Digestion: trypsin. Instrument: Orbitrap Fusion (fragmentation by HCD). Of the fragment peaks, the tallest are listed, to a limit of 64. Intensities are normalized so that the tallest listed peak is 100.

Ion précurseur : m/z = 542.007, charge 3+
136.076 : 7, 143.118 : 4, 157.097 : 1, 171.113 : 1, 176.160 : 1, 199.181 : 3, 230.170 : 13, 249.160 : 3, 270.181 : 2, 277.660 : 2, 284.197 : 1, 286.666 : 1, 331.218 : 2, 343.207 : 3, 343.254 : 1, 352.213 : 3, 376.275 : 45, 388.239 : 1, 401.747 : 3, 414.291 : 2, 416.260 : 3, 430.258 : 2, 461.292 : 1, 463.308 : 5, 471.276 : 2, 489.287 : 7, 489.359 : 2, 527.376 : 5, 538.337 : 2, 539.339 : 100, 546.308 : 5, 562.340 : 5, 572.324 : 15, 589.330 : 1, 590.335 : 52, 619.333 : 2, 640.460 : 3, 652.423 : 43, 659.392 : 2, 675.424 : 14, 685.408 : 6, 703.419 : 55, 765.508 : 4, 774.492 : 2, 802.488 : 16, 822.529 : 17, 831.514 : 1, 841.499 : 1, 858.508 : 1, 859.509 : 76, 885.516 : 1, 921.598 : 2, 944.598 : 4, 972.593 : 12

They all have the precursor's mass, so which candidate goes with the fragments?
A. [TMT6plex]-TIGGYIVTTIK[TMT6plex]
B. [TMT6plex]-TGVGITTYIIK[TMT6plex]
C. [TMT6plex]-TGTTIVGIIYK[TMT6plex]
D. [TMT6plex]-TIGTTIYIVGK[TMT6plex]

[TMT6plex]-TGTTIVGIIYK[TMT6plex], choice C. The b and y ion matches total 4 for A, 6 for B, 14 for C and 5 for D.

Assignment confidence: confident
Fragment matches:
| m/z | ion |
|---|---|
| 539.339 | y2 |
| 859.509 | b7 |
| 703.419 | b5 |
| 590.335 | b4 |
| 376.275 | y1 |
| 652.423 | y3 |
| 822.529 | y5 |
| 802.488 | b6 |
| 572.324 | b4-H2O |
| 675.424 | a5 |
| 230.170 | whole tag |
| 972.593 | b8 |
| 136.076 | imm. Y |
| 489.287 | b3 |
| 685.408 | b5-H2O |
| 562.340 | a4 |
| 765.508 | y4 |
| 143.118 | GI-CO internal |
| 944.598 | a8 |
| 921.598 | y6 |
| 331.218 | b1 |
| 774.492 | a6 |
| 270.181 | IVG internal |
| 471.276 | b3-H2O |
| 171.113 | GI internal |
| 388.239 | b2 |
| 461.292 | a3 |
| 157.097 | VG internal |
| 284.197 | GII internal |
| 831.514 | a7 |
| 841.499 | b7-H2O |